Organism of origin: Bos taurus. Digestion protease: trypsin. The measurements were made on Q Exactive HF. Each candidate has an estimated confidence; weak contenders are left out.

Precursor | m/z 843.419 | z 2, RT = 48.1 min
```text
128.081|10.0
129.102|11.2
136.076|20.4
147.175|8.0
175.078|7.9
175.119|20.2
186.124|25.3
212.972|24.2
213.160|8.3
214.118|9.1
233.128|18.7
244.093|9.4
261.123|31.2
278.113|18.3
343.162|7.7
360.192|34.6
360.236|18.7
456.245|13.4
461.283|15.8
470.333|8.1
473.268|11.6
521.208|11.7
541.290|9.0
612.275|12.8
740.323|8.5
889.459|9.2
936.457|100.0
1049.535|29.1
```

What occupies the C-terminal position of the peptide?
Arginine [R].

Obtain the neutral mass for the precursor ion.
1684.823 Da, i.e. (m/z − 1.00728) × 2.

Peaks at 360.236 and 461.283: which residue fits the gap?
The gap equals 101.047 and corresponds to threonine (T), which has a residue mass of 101.048.

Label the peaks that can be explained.
175.119 [y1], 360.236 [y3], 461.283 [y4], 612.275 [y5], 936.457 [y8], 1049.535 [y9], 278.113 [b2], 521.208 [b4-NH3], 186.124 [internal GK], 213.160 [internal VL], 233.128 [internal PY-CO], 261.123 [internal PY], 360.192 [internal PYV], 136.076 [imm Y]

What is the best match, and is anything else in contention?
- YNPYVLPVQC(triox)TGKR (confidence 0.90)

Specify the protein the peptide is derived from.
Sodium/potassium-transporting ATPase subunit beta (ATP1B1, G3MWR4), residues 204 to 217.

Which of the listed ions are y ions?
y1, y3, y4, y5, y8 and y9.

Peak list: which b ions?
b2.

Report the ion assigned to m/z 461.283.
At m/z 461.283: y4, corresponding to the last 4 residues (TGKR), charge 1+.